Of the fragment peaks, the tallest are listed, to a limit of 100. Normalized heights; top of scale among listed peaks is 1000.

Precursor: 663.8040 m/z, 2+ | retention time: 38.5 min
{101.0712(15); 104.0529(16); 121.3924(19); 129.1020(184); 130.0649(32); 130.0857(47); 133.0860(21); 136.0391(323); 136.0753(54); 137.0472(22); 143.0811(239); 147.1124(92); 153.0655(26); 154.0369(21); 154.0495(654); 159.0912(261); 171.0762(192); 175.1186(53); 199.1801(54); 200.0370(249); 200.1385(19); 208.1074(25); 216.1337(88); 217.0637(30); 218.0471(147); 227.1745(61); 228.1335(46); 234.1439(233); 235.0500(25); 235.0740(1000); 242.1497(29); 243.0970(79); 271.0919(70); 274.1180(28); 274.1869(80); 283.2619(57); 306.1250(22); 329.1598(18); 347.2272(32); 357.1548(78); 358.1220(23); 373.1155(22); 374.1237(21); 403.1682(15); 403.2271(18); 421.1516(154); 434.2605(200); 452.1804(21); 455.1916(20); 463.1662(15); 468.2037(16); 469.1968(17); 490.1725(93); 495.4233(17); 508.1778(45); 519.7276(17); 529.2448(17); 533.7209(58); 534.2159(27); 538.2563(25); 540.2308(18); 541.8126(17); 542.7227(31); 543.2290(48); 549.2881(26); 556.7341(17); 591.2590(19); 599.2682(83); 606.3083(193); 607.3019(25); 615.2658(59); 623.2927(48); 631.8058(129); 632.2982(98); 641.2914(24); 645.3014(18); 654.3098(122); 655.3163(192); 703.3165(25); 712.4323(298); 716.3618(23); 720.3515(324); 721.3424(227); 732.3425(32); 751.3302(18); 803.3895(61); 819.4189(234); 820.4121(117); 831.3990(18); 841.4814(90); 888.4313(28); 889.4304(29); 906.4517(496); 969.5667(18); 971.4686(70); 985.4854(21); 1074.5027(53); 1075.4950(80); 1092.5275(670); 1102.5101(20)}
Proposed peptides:
- SM[Oxidation]WSVNGDSISK [99%]
PTMs: oxidation on M2; Bond coverage: 10 of 11; Protein match: Synaptojanin-1 (Synj1, Q8CHC4); Measured neutral mass: 1325.593 Da
Annotation:
147.1124	y1
234.1439	y2
347.2272	y3
434.2605	y4
549.2881	y5
606.3083	y6
720.3515	y7
819.4189	y8
906.4517	y9
1092.5275	y10
235.0740	b2
421.1516	b3
129.1020	y1-H2O
130.0857	y1-NH3
216.1337	y2-H2O
703.3165	y7-NH3
888.4313	y9-H2O
889.4304	y9-NH3
1075.4950	y10-NH3
538.2563	y10-NH3²⁺
171.0762	b2-CH4SO
217.0637	b2-H2O
357.1548	b3-CH4SO
490.1725	b4-H2O
631.8058	p-CH4SO²⁺
274.1180	WS internal
104.0529	immonium M
159.0912	immonium W

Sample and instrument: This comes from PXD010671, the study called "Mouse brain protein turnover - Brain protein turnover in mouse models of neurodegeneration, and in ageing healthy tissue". The sample derives from Mus musculus. Mice fed 13C6-lysine diet for 6-8 days; tissue fractionated, proteins detergent-extracted, SDS-PAGE, 16 gel slices in-gel trypsin digested; nanoLC C18 120 min gradient, Q Exactive Plus DDA HCD; SILAM turnover and label-free quantification in MaxQuant. The sample: medium: heavy lysine (13C6-lysine) diet. Protein cleavage by trypsin. Dissociation method: HCD.